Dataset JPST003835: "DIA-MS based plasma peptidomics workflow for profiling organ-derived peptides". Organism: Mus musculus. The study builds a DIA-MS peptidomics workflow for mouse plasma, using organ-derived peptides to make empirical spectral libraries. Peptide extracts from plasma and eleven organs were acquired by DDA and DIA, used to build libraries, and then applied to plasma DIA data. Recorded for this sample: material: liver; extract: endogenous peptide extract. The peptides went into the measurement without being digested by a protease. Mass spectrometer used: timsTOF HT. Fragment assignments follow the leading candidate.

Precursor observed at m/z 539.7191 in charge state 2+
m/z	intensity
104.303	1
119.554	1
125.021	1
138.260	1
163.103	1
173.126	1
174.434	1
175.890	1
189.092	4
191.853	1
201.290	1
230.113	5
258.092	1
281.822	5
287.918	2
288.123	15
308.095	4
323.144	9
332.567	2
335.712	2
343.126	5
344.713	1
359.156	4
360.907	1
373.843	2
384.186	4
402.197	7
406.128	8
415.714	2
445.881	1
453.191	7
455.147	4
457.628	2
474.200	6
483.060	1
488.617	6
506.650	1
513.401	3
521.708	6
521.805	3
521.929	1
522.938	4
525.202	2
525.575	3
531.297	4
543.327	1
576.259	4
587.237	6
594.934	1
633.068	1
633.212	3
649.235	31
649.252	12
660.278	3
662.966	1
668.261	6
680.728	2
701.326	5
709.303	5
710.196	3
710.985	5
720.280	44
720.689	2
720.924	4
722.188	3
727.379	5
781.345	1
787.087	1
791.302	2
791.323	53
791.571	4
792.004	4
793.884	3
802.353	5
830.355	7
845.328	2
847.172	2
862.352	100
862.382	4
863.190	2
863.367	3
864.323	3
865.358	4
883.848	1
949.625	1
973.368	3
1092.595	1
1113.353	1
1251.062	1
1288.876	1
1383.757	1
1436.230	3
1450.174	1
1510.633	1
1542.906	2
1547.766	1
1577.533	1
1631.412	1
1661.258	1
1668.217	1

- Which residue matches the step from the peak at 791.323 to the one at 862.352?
  The two peaks differ by 71.029; this matches alanine (A), residue mass 71.037.

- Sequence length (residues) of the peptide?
  It contains 10 residues.

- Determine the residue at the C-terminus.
  D = aspartate.

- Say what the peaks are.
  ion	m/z
y5	649.24
y6 +A	720.28
y7 +A	791.32
y8 +A	862.35
b3 +SEA	288.12
b4 +A	359.16
b7 +ADR	701.33
b8 +E	830.36
y8-NH3	845.33
y9-H2O	973.37

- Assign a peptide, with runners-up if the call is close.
  SEAAADREDD
Conf.: 99%
Alternatives: none

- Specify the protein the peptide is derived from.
  Glutamate dehydrogenase 1, mitochondrial (Glud1, P26443), residues 54 to 63.